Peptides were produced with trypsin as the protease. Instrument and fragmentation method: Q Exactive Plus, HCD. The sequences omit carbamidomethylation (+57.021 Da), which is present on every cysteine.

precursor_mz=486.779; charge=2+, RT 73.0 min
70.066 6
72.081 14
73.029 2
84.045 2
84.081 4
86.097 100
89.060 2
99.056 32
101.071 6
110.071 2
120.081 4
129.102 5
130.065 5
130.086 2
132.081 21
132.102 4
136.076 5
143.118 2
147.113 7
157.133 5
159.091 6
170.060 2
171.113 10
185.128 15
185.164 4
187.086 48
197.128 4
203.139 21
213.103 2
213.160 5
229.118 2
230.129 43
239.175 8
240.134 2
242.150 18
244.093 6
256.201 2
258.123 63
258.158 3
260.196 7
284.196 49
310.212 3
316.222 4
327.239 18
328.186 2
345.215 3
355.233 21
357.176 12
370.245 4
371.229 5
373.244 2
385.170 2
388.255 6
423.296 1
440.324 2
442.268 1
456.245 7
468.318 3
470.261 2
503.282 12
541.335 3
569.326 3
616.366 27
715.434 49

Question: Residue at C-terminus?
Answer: Lysine (K)

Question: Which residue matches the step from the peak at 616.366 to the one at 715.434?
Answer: Peak-to-peak difference 99.068; matches valine (V), residue mass 99.068.

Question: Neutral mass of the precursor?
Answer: With 1.00728 as the proton mass, (m/z − 1.00728) × 2 = 971.543 Da.

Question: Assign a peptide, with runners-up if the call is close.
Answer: AWVLDQLK
Conf.: 99%

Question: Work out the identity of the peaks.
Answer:
* 72.081 = Imm-V
* 84.045 = Imm-Q-NH3
* 84.081 = Imm-K-NH3
* 86.097 = Imm-L/I
* 101.071 = Imm-Q
* 129.102 = y1-H2O
* 130.086 = y1-NH3
* 147.113 = y1
* 159.091 = Imm-W
* 185.164 = internal VL-CO
* 213.160 = internal VL
* 229.118 = internal LD
* 230.129 = a2
* 242.150 = internal QL
* 244.093 = internal DQ
* 258.123 = b2
* 260.196 = y2
* 328.186 = internal VLD
* 357.176 = internal LDQ
* 370.245 = y3-H2O
* 371.229 = y3-NH3
* 388.255 = y3
* 456.245 = internal VLDQ
* 470.261 = internal LDQL
* 503.282 = y4
* 616.366 = y5
* 715.434 = y6

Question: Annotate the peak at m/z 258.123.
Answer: You are looking at b2 at m/z 258.123, which corresponds to the first 2 residues (AW), charge 1+.

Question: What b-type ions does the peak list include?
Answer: b2.